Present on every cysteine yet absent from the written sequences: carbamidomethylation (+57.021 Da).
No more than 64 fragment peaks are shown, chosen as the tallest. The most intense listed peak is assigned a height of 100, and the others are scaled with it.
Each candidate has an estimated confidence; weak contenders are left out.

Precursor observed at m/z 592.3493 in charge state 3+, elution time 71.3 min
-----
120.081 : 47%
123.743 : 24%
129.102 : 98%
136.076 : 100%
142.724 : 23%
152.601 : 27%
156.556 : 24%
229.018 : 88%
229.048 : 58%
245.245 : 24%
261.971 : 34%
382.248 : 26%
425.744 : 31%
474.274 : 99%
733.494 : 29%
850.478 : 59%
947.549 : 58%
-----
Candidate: KLFQLPTPPLSRHQL (prob. 0.60)
Precursor neutral mass: 1774.026 Da
Fragment ions: imm. F = 120.081, y7²⁺ = 425.744, y8²⁺ = 474.274, y7 = 850.478, y8 = 947.549

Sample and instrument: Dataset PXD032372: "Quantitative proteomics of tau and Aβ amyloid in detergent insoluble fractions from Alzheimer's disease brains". Sample source (organism): Homo sapiens. Recorded for this sample: material: frontal cortex; clinical group: Alzheimer's disease. Digestion protease: Lys-N. Instrument: Orbitrap Eclipse, HCD.